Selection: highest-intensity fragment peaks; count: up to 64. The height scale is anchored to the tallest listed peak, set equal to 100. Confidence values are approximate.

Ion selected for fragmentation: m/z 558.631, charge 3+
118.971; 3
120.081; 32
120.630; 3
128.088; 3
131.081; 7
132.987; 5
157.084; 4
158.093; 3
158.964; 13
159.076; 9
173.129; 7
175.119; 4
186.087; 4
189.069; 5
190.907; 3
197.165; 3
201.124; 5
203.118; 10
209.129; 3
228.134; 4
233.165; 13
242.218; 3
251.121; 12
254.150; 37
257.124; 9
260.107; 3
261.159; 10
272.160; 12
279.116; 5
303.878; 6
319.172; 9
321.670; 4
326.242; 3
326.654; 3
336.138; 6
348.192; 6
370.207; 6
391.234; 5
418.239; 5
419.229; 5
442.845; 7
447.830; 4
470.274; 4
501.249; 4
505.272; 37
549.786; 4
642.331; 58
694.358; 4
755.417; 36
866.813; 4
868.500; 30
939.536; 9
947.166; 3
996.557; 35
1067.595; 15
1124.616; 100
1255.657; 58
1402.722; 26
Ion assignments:
y1 +R: 175.12
y3 +GS: 319.17
y4 +V: 418.24
y5 +S: 505.27
y6 +H: 642.33
y6(2+): 321.67
y7 +L: 755.42
y8 +L: 868.50
y9 +A: 939.54
y9(2+): 470.27
y10 +G: 996.56
y11 +A: 1067.60
y12 +G: 1124.62
y13 +M: 1255.66
y14 +F: 1402.72
b2 +AS: 159.08
b3 +L: 272.16
b4 +F: 419.23
y1-NH3: 158.09
b3-H2O: 254.15
a2: 131.08
a4: 391.23
internal SL-CO: 173.13
internal GAG: 186.09
internal MG: 189.07
internal SL: 201.12
internal LF-CO: 233.17
internal FM-CO: 251.12
internal GAGA: 257.12
internal MGA: 260.11
internal LF: 261.16
internal FM: 279.12
internal FMG: 336.14
internal SLF: 348.19
imm. F: 120.08
Proposed sequence: ASLFMGAGALLHSVGSR, very strong, 99%
Modified residues: none
Calculated monoisotopic mass: 1672.8719 Da
Explained intensity: 86%
Cleavages seen: 14 of 16
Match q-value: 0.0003
Observed mass: 1672.871 Da

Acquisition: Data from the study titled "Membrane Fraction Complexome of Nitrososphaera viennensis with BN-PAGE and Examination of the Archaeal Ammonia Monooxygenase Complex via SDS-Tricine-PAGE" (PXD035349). The specimen is from Nitrososphaera viennensis EN76. Sample details: strain: EN76; material: membrane fraction; medium: freshwater medium with ammonium chloride and pyruvate; setting: continuous bioreactor culture; extract: n-dodecyl-beta-D-maltoside solubilised membrane proteins, gel bands. Enzymatic digestion was performed using trypsin. Tandem mass spectra were obtained on Q Exactive HF. Processing: isotope clusters collapsed and converted to charge 1; other peaks left as measured.